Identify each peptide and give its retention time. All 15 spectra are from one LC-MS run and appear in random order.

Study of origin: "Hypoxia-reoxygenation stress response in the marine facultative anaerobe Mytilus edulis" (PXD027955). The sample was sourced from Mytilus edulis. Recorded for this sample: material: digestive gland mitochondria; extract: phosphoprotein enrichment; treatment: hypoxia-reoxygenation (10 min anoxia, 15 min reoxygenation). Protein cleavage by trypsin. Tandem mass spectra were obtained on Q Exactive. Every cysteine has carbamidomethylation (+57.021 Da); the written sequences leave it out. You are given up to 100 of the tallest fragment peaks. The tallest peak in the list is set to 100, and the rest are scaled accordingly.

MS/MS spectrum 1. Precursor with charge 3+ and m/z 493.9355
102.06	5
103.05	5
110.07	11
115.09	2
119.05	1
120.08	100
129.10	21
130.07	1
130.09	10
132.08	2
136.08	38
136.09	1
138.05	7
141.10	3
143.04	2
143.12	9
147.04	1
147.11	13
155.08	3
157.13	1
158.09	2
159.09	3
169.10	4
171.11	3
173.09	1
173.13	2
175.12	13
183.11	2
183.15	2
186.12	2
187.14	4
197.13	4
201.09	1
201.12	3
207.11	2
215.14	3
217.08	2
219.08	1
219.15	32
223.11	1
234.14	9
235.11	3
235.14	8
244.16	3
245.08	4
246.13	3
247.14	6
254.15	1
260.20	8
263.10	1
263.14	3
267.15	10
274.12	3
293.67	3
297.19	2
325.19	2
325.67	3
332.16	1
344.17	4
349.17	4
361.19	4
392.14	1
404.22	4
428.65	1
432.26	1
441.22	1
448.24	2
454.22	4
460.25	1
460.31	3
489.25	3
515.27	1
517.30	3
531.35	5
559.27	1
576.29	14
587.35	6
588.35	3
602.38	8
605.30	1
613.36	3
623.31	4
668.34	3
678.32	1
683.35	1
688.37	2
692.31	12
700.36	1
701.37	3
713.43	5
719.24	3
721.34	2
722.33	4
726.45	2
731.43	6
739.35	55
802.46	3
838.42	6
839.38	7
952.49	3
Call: AM(+15.99)KPAYAEAASLLK
Probability correct: 0.99
Interpreted peaks:
147.11 y1+
260.20 y2+
187.14 y3++
460.31 y4+
531.35 y5+
602.38 y6+
731.43 y7+
802.46 y8+
219.08 b2+
515.27 b5+
678.32 b6+
129.10 y1-H2O+
130.09 y1-NH3+
713.43 y7-H2O+
155.08 b2-CH4SO+
102.06 imm. E
136.08 imm. Y
RT: 66.2 min

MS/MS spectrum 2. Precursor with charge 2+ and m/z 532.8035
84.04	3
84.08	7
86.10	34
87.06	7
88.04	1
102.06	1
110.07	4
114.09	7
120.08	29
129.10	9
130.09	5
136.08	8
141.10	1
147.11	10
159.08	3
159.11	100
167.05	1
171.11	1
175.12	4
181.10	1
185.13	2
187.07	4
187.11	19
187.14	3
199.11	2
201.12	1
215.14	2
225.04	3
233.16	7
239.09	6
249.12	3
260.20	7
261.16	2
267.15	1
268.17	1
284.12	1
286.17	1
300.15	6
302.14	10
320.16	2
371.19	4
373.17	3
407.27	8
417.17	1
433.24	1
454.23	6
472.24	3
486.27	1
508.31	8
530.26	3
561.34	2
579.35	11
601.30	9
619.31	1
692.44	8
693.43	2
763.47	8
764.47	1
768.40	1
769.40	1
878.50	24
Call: SVDALATFIK
Probability correct: 0.99
Interpreted peaks:
147.11 y1+
260.20 y2+
407.27 y3+
508.31 y4+
579.35 y5+
692.44 y6+
763.47 y7+
878.50 y8+
187.11 b2+
302.14 b3+
373.17 b4+
129.10 y1-H2O+
130.09 y1-NH3+
561.34 y5-H2O+
284.12 b3-H2O+
159.11 a2+
159.08 int DA-CO
185.13 int AL
187.07 int DA
249.12 int TF
268.17 int LAT-H2O
286.17 int LAT
300.15 int DAL
320.16 int ATF
371.19 int DALA
433.24 int LATF
84.08 imm. K-NH3
86.10 imm. L/I
88.04 imm. D
120.08 imm. F
RT: 97.5 min

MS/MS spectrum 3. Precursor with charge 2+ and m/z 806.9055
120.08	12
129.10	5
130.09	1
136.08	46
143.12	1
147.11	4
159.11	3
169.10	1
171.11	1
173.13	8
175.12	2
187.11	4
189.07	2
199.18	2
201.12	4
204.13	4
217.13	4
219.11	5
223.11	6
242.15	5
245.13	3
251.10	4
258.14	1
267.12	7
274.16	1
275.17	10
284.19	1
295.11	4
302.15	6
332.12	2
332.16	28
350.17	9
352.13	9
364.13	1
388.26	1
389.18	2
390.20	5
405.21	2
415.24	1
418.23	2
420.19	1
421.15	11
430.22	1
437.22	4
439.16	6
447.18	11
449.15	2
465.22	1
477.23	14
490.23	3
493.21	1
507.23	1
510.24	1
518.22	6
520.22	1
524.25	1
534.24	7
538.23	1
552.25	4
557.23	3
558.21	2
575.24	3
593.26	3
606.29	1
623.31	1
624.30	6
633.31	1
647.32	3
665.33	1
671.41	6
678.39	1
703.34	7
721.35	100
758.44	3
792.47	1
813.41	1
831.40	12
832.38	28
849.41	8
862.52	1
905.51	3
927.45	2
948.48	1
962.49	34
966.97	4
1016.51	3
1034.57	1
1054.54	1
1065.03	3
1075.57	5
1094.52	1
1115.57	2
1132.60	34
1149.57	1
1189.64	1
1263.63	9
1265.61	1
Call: VSYMGILQPFSDAGK
Probability correct: 0.99
Interpreted peaks:
147.11 y1+
204.13 y2+
275.17 y3+
390.20 y4+
477.23 y5+
624.30 y6+
721.35 y7+
849.41 y8+
962.49 y9+
1075.57 y10+
1132.60 y11+
1263.63 y12+
187.11 b2+
350.17 b3+
538.23 b5+
129.10 y1-H2O+
130.09 y1-NH3+
258.14 y3-NH3+
703.34 y7-H2O+
831.40 y8-H2O+
832.38 y8-NH3+
1115.57 y11-NH3+
623.31 y12-H2O++
169.10 b2-H2O+
332.16 b3-H2O+
520.22 b5-H2O+
159.11 a2+
510.24 a5+
143.12 int GI-CO
171.11 int GI
189.07 int MG
217.13 int PF-CO
223.11 int SY-CO
242.15 int LQ
245.13 int PF
251.10 int SY
267.12 int YM-CO
284.19 int GIL
295.11 int YM
302.15 int MGI
352.13 int YMG
415.24 int MGIL
439.16 int SYMG
447.18 int PFSD
465.22 int YMGI
518.22 int PFSDA
575.24 int PFSDAG
120.08 imm. F
136.08 imm. Y
RT: 120.5 min

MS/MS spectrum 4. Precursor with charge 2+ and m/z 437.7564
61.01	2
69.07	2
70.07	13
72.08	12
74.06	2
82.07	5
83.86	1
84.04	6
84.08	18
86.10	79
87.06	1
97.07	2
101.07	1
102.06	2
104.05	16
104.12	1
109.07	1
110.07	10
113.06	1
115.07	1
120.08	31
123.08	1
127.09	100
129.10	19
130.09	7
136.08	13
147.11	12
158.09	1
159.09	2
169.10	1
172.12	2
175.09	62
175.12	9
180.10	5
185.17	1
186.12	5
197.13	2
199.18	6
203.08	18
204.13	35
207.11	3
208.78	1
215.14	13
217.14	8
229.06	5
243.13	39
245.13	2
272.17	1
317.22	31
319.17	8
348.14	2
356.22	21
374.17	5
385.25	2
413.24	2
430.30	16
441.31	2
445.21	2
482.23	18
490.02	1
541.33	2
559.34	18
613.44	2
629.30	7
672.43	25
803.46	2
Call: AMLEILGK
Probability correct: 0.99
Interpreted peaks:
147.11 y1+
204.13 y2+
317.22 y3+
430.30 y4+
559.34 y5+
672.43 y6+
203.08 b2+
445.21 b4+
129.10 y1-H2O+
130.09 y1-NH3+
186.12 y2-H2O+
541.33 y5-H2O+
175.09 a2+
215.14 int LE-CO
217.14 int ML-CO
243.13 int LE
245.13 int ML
356.22 int LEI
374.17 int MLE
413.24 int EILG
84.04 imm. E-H2O
84.08 imm. K-NH3
86.10 imm. L/I
102.06 imm. E
104.05 imm. M
RT: 85.7 min

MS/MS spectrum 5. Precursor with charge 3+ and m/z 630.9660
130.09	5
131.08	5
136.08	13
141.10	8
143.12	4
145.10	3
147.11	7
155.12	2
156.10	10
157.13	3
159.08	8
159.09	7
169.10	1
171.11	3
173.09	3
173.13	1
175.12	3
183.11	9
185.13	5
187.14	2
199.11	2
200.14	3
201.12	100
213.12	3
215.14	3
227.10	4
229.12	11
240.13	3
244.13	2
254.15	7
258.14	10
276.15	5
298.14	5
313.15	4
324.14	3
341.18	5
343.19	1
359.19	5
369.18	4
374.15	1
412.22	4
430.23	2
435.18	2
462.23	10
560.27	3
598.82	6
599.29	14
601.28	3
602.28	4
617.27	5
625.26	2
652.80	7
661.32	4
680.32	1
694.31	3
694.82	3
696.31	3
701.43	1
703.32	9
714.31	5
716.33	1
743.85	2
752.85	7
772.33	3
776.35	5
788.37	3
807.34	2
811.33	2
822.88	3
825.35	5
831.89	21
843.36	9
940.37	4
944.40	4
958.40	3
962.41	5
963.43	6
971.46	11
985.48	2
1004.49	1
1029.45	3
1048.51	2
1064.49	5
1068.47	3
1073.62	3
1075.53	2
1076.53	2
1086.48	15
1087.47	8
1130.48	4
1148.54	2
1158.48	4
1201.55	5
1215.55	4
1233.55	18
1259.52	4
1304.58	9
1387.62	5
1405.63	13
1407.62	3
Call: DISAVTAFDKEDHWEK
Probability correct: 0.99
Interpreted peaks:
147.11 y1+
276.15 y2+
462.23 y3+
599.29 y4+
714.31 y5+
843.36 y6+
971.46 y7+
1086.48 y8+
1233.55 y9+
617.27 y9++
1304.58 y10+
652.80 y10++
1405.63 y11+
703.32 y11++
752.85 y12++
788.37 y13++
831.89 y14++
229.12 b2+
130.09 y1-NH3+
258.14 y2-H2O+
696.31 y5-H2O+
825.35 y6-H2O+
1068.47 y8-H2O+
1215.55 y9-H2O+
1387.62 y11-H2O+
694.31 y11-H2O++
743.85 y12-H2O++
822.88 y14-H2O++
298.14 b3-H2O+
369.18 b4-H2O+
201.12 a2+
131.08 int SA-CO
143.12 int AV-CO
145.10 int TA-CO
159.08 int SA
171.11 int AV
173.09 int TA
244.13 int DK
324.14 int HW
343.19 int AVTA
359.19 int SAVT
159.09 imm. W
RT: 84.2 min

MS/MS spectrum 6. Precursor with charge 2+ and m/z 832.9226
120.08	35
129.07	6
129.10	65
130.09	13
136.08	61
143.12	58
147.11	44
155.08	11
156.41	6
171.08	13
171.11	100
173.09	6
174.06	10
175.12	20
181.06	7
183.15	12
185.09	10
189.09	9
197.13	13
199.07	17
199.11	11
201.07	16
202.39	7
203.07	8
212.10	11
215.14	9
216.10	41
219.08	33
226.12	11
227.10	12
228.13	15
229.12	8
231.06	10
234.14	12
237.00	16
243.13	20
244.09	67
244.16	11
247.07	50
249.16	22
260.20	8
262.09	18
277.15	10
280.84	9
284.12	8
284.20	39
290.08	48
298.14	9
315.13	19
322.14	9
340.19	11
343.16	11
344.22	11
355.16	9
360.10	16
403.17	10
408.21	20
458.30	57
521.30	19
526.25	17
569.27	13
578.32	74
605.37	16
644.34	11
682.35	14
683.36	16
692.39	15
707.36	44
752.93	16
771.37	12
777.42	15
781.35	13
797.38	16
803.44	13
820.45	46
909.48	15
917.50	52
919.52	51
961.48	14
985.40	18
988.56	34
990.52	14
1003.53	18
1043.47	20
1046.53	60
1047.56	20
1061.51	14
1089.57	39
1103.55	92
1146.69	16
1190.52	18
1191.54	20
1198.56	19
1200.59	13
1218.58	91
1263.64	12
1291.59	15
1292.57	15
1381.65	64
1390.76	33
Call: AVLYDGPELEGLSSSK
Probability correct: 0.99
Interpreted peaks:
147.11 y1+
234.14 y2+
408.21 y4+
578.32 y6+
707.36 y7+
1046.53 y10+
1103.55 y11+
1218.58 y12+
1381.65 y13+
171.11 b2+
284.20 b3+
129.10 y1-H2O+
130.09 y1-NH3+
143.12 a2+
284.12 int GPE
340.19 int PEL
136.08 imm. Y
RT: 94.7 min

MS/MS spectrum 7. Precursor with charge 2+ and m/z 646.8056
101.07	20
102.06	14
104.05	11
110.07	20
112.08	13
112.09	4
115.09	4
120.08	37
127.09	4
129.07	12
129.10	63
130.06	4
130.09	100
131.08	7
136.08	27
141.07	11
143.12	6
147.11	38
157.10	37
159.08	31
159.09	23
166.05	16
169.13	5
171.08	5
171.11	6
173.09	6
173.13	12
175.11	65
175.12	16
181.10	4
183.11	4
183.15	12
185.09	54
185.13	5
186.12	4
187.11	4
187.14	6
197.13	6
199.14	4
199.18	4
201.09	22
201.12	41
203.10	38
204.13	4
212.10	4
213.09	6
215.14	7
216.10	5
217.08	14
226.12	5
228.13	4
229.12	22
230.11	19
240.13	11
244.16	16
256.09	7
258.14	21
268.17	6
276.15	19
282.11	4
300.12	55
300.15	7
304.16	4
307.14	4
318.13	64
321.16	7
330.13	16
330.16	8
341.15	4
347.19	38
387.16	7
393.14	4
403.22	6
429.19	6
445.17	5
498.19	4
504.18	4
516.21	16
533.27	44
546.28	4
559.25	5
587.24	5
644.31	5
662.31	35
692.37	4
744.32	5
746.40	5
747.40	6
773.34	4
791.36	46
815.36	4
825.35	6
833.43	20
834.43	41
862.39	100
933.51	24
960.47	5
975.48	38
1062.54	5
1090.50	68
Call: TTDLAEEWAEK
Probability correct: 0.99
Interpreted peaks:
147.11 y1+
276.15 y2+
347.19 y3+
533.27 y4+
662.31 y5+
791.36 y6+
862.39 y7+
975.48 y8+
1090.50 y9+
203.10 b2+
318.13 b3+
129.10 y1-H2O+
130.09 y1-NH3+
258.14 y2-H2O+
330.16 y3-NH3+
644.31 y5-H2O+
185.09 b2-H2O+
300.12 b3-H2O+
175.11 a2+
173.09 int AE-CO
185.13 int LA
201.09 int AE
201.12 int DL-CO
217.08 int TD
229.12 int DL
300.15 int DLA
330.13 int AEE
387.16 int EWA
445.17 int EEW
516.21 int AEEW
102.06 imm. E
159.09 imm. W
RT: 77.7 min

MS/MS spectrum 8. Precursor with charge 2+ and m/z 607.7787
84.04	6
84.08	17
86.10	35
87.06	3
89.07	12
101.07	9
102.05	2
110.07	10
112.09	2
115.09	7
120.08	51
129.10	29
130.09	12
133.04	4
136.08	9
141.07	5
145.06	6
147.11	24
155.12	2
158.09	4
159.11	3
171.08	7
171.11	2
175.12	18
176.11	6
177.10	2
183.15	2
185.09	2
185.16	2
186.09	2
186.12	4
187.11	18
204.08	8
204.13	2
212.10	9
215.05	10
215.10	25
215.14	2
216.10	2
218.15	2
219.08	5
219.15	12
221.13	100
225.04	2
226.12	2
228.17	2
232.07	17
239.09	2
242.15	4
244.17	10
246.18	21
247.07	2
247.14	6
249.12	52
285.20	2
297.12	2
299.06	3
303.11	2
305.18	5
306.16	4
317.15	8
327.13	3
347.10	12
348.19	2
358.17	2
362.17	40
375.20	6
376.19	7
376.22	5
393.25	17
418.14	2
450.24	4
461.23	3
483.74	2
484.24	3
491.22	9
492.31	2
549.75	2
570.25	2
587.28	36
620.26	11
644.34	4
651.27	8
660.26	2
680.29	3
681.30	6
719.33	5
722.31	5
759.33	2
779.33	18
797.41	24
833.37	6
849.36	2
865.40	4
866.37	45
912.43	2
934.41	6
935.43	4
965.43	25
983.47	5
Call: ACADPLPDNGGK
Probability correct: 0.95
Interpreted peaks:
147.11 y1+
204.13 y2+
375.20 y4+
587.28 y6+
797.41 y8+
912.43 y9+
983.47 y10+
232.07 b2+
303.11 b3+
418.14 b4+
129.10 y1-H2O+
130.09 y1-NH3+
186.12 y2-H2O+
187.11 y2-NH3+
358.17 y4-NH3+
570.25 y6-NH3+
204.08 a2+
327.13 int PDN
347.10 int CAD
84.08 imm. K-NH3
86.10 imm. L/I
87.06 imm. N
133.04 imm. C(cam)
Probably mixed in: TFVSGACDASAK, 2+, precursor 607.28. Ions: y2+ 218.15, b2+ 249.12, y3+ 305.18, b3+ 348.19, y4+ 376.22, y6+ 651.27, y7+ 722.31, y8+ 779.33, y9+ 866.37, y10+ 965.43
RT: 37.2 min

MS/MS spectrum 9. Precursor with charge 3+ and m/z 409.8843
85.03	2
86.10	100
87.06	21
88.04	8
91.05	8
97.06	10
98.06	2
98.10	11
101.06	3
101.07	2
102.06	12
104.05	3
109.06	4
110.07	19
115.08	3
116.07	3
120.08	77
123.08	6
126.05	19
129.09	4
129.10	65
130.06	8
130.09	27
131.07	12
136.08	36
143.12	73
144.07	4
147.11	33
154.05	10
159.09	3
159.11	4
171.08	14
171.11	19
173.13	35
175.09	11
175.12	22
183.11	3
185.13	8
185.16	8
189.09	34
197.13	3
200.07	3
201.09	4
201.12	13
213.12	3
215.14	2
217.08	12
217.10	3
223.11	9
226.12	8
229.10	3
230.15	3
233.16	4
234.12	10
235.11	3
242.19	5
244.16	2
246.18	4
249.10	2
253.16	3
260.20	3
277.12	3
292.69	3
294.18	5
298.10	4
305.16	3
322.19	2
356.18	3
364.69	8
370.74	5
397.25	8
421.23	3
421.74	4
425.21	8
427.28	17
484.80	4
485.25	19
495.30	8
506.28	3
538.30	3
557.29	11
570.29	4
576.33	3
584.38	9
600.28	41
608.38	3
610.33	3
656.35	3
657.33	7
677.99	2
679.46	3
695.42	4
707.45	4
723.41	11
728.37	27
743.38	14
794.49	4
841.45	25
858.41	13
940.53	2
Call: SEAVLKDYFR
Probability correct: 0.99
Interpreted peaks:
175.12 y1+
322.19 y2+
485.25 y3+
600.28 y4+
728.37 y5+
364.69 y5++
841.45 y6+
421.23 y6++
940.53 y7+
506.28 y8++
217.08 b2+
305.16 y2-NH3+
356.18 y5-NH3++
189.09 a2+
86.10 imm. L/I
88.04 imm. D
102.06 imm. E
120.08 imm. F
136.08 imm. Y
RT: 72.3 min

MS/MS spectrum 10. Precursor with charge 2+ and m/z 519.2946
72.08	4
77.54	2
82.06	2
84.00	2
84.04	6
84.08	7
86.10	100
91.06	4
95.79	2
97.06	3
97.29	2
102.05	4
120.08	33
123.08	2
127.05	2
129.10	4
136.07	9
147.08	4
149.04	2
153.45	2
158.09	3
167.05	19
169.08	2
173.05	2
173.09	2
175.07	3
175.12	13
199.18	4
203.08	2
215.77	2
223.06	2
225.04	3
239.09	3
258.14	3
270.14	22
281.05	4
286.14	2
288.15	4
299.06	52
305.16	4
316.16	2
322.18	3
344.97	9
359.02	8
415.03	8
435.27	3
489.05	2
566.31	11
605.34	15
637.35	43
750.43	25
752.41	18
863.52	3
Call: SSLIAMLFR
Probability correct: 0.99
Interpreted peaks:
175.12 y1+
322.18 y2+
435.27 y3+
566.31 y4+
637.35 y5+
750.43 y6+
863.52 y7+
175.07 b2+
288.15 b3+
158.09 y1-NH3+
305.16 y2-NH3+
270.14 b3-H2O+
147.08 a2+
203.08 int AM
86.10 imm. L/I
120.08 imm. F
RT: 126.7 min

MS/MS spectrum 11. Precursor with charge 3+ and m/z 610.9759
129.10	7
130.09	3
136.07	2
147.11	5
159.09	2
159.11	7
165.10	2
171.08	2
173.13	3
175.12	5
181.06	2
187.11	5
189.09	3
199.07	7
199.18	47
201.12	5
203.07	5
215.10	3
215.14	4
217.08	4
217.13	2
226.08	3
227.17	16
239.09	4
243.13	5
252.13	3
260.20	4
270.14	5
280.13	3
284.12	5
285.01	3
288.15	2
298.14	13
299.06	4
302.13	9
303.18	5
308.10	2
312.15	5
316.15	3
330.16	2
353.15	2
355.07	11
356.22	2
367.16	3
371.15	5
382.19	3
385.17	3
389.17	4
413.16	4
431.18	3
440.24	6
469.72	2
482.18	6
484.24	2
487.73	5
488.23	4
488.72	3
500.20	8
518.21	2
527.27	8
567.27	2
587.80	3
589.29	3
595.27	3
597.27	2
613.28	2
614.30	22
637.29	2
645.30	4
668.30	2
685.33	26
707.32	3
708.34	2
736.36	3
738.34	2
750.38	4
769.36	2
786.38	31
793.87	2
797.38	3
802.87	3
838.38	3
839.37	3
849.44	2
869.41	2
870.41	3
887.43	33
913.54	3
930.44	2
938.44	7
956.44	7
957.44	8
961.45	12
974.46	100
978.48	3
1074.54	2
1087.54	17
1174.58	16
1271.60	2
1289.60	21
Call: IIESVDSISTTASSHQR
Probability correct: 0.99
Interpreted peaks:
175.12 y1+
303.18 y2+
440.24 y3+
527.27 y4+
614.30 y5+
685.33 y6+
786.38 y7+
887.43 y8+
974.46 y9+
487.73 y9++
1087.54 y10+
1174.58 y11+
587.80 y11++
1289.60 y12+
645.30 y12++
802.87 y15++
227.17 b2+
356.22 b3+
597.27 y5-NH3+
668.30 y6-NH3+
769.36 y7-NH3+
869.41 y8-H2O+
956.44 y9-H2O+
957.44 y9-NH3+
793.87 y15-H2O++
199.18 a2+
159.11 int SV-CO
171.08 int ST-H2O
173.13 int SI-CO
187.11 int SV
189.09 int ST
199.07 int ES-H2O
201.12 int SI
203.07 int DS
215.10 int VD
215.14 int IE-CO
217.08 int ES
243.13 int IE
270.14 int SIS-H2O
284.12 int SVD-H2O
288.15 int SIS
298.14 int ESV-H2O
302.13 int SVD
312.15 int IES-H2O
316.15 int ESV
330.16 int IES
389.17 int SVDS
431.18 int ESVD
RT: 59.3 min

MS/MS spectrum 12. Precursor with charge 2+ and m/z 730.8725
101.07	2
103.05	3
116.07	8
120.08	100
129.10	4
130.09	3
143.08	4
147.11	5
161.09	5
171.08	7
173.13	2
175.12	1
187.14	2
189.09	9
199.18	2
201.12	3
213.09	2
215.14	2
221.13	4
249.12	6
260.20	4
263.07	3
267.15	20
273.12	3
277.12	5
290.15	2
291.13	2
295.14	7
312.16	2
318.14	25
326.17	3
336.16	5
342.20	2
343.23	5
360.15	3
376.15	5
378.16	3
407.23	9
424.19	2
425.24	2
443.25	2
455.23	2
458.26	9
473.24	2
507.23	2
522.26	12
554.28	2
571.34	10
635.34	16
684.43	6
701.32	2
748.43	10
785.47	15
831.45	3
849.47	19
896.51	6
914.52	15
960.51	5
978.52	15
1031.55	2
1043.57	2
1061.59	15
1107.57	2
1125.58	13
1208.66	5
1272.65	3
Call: STFFETLLDM(+15.99)LK
Probability correct: 0.99
Interpreted peaks:
147.11 y1+
260.20 y2+
407.23 y3+
522.26 y4+
635.34 y5+
748.43 y6+
849.47 y7+
425.24 y7++
978.52 y8+
1125.58 y9+
1272.65 y10+
189.09 b2+
336.16 b3+
129.10 y1-H2O+
130.09 y1-NH3+
343.23 y3-CH4SO+
458.26 y4-CH4SO+
571.34 y5-CH4SO+
684.43 y6-CH4SO+
785.47 y7-CH4SO+
914.52 y8-CH4SO+
960.51 y8-H2O+
1061.59 y9-CH4SO+
1107.57 y9-H2O+
1208.66 y10-CH4SO+
171.08 b2-H2O+
318.14 b3-H2O+
161.09 a2+
187.14 int TL-CO
215.14 int TL
221.13 int TF-CO
249.12 int TF
263.07 int DM(+15.99)
267.15 int FF-CO
277.12 int FE
295.14 int FF
342.20 int LLD
360.15 int FET-H2O
376.15 int LDM(+15.99)
378.16 int FET
424.19 int FFE
443.25 int TLLD
120.08 imm. F
RT: 150.4 min

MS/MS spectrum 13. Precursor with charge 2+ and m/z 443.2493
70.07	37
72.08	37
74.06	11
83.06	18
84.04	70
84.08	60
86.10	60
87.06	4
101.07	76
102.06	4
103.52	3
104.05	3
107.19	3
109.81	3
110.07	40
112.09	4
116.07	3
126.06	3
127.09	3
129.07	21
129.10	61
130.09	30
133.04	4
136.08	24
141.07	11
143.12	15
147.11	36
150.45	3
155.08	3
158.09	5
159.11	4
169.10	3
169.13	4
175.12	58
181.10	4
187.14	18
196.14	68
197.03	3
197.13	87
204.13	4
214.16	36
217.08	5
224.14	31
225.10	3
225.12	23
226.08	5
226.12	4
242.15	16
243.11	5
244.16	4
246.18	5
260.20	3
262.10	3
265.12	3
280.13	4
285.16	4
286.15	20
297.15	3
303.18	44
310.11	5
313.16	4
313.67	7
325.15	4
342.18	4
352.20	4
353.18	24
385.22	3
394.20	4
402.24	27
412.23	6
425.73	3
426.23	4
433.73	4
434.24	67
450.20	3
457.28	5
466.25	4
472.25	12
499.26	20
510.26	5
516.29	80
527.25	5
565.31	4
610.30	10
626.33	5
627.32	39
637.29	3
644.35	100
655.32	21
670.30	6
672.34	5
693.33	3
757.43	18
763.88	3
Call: QLQNVQR
Probability correct: 0.99
Interpreted peaks:
175.12 y1+
303.18 y2+
402.24 y3+
516.29 y4+
644.35 y5+
757.43 y6+
242.15 b2+
158.09 y1-NH3+
286.15 y2-NH3+
385.22 y3-NH3+
499.26 y4-NH3+
627.32 y5-NH3+
224.14 b2-H2O+
225.12 b2-NH3+
352.20 b3-H2O+
353.18 b3-NH3+
466.25 b4-H2O+
565.31 b5-H2O+
101.07 a1+
214.16 a2+
434.24 parent-H2O++
243.11 int QN
342.18 int QNV
72.08 imm. V
84.04 imm. Q-NH3
86.10 imm. L/I
87.06 imm. N
112.09 imm. R-NH3
RT: 13.9 min

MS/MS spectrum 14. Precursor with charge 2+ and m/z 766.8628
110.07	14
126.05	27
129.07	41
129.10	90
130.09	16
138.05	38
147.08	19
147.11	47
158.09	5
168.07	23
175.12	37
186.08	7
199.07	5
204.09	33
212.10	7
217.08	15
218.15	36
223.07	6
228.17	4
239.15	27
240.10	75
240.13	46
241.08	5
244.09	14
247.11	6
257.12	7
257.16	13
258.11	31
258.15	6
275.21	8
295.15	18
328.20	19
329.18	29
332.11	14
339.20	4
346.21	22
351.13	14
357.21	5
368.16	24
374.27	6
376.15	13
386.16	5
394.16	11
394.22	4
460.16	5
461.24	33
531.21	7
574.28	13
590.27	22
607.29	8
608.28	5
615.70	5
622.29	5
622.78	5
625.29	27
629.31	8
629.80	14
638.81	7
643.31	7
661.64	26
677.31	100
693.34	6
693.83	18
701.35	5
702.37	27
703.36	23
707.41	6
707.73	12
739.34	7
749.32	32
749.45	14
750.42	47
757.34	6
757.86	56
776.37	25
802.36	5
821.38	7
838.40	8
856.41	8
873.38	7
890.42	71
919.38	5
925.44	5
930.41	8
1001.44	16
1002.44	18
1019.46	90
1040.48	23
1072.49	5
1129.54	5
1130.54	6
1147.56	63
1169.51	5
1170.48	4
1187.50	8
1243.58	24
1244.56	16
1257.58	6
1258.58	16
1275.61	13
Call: EQQKENVSEDQAK
Probability correct: 0.99
Interpreted peaks:
147.11 y1+
218.15 y2+
346.21 y3+
461.24 y4+
590.27 y5+
677.31 y6+
776.37 y7+
890.42 y8+
1019.46 y9+
1147.56 y10+
574.28 y10++
1275.61 y11+
258.11 b2+
386.16 b3+
643.31 b5+
757.34 b6+
856.41 b7+
1072.49 b9+
1187.50 b10+
129.10 y1-H2O+
130.09 y1-NH3+
328.20 y3-H2O+
329.18 y3-NH3+
873.38 y8-NH3+
1001.44 y9-H2O+
1002.44 y9-NH3+
1129.54 y10-H2O+
1130.54 y10-NH3+
1258.58 y11-NH3+
629.31 y11-H2O++
629.80 y11-NH3++
693.34 y12-H2O++
693.83 y12-NH3++
240.10 b2-H2O+
241.08 b2-NH3+
368.16 b3-H2O+
625.29 b5-H2O+
739.34 b6-H2O+
838.40 b7-H2O+
925.44 b8-H2O+
1169.51 b10-H2O+
1170.48 b10-NH3+
757.86 parent-H2O++
199.07 int SE-H2O
217.08 int SE
240.13 int KE-H2O
244.09 int EN
257.12 int QQ
257.16 int QK
258.15 int KE
332.11 int SED
460.16 int SEDQ
RT: 11.8 min

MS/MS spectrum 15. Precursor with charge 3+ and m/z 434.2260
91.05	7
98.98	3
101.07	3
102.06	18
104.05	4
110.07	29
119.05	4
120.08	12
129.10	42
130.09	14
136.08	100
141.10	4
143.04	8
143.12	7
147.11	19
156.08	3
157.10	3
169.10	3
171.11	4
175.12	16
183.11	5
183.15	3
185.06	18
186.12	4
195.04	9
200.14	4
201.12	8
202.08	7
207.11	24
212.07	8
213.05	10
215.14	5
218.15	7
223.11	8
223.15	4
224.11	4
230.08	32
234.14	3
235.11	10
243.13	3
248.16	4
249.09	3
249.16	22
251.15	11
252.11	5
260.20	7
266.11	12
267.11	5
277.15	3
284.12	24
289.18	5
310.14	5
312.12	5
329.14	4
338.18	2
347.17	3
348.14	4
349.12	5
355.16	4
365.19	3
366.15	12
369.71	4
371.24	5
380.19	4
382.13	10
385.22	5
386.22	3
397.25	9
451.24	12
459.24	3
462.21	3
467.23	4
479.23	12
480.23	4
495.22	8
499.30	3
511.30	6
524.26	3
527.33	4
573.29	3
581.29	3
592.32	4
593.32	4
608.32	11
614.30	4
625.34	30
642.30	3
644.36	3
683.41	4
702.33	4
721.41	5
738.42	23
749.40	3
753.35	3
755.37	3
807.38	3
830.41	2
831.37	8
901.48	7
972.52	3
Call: DNVAYINNHLK
Probability correct: 0.99
Interpreted peaks:
147.11 y1+
260.20 y2+
397.25 y3+
511.30 y4+
625.34 y5+
738.42 y6+
369.71 y6++
901.48 y7+
451.24 y7++
972.52 y8+
593.32 y10++
230.08 b2+
329.14 b3+
129.10 y1-H2O+
130.09 y1-NH3+
608.32 y5-NH3+
721.41 y6-NH3+
212.07 b2-H2O+
213.05 b2-NH3+
312.12 b3-NH3+
202.08 a2+
143.12 int VA-CO
171.11 int VA
207.11 int AY-CO
223.15 int HL-CO
235.11 int AY
249.16 int YI-CO
251.15 int HL
252.11 int NH
277.15 int YI
365.19 int NHL
366.15 int NNH
479.23 int INNH
110.07 imm. H
136.08 imm. Y
RT: 50.1 min